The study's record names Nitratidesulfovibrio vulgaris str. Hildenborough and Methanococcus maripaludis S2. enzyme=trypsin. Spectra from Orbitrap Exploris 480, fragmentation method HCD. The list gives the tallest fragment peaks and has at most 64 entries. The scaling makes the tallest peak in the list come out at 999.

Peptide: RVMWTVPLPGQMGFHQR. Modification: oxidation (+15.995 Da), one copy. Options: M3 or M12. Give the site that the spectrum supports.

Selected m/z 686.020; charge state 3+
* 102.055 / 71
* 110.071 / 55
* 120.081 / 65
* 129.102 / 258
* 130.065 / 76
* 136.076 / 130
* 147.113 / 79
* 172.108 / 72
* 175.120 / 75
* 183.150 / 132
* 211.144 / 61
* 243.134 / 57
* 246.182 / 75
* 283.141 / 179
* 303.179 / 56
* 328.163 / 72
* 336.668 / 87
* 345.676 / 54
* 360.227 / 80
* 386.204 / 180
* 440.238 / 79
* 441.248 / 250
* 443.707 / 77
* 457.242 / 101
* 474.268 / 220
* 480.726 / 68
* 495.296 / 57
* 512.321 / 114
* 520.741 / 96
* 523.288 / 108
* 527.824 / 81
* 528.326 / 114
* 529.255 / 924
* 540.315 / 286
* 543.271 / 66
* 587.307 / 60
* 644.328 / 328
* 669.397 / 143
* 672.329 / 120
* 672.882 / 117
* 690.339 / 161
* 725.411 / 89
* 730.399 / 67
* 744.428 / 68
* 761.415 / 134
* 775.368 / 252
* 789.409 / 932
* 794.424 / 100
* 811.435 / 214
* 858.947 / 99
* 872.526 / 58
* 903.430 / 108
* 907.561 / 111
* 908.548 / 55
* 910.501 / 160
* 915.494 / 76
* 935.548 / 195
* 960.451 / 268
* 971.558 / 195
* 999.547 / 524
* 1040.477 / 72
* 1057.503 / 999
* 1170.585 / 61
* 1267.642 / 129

The modified site is M3, giving RVM[Oxidation]WTVPLPGQMGFHQR. It is M3, and not M12, that fits y9++ at 529.255, b6 at 789.409 and y9 at 1057.503.

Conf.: 99%
Assigned peaks:
m/z 175.120: y1
m/z 303.179: y2
m/z 440.238: y3
m/z 587.307: y4
m/z 644.328: y5
m/z 775.368: y6
m/z 903.430: y7
m/z 960.451: y8
m/z 480.726: y8++
m/z 1057.503: y9
m/z 529.255: y9++
m/z 1170.585: y10
m/z 1267.642: y11
m/z 690.339: b5
m/z 345.676: b5++
m/z 789.409: b6
m/z 999.547: b8
m/z 443.707: y7-NH3++
m/z 1040.477: y9-NH3
m/z 520.741: y9-NH3++
m/z 120.081: b2-NH3++
m/z 672.329: b5-H2O
m/z 336.668: b5-H2O++
m/z 725.411: b6-CH4SO
m/z 386.204: b6-H2O++
m/z 935.548: b8-CH4SO
m/z 761.415: a6
m/z 971.558: a8
m/z 183.150: PL-CO internal
m/z 211.144: PL internal
m/z 283.141: PGQ internal
m/z 110.071: imm(H)
Probably mixed in: KLNPATGEVLEENPDFLKAGDAAIVK (4+), giving y1 147.113, y2 246.182, y8 744.428, b8 811.435, y9 872.526, b9 910.501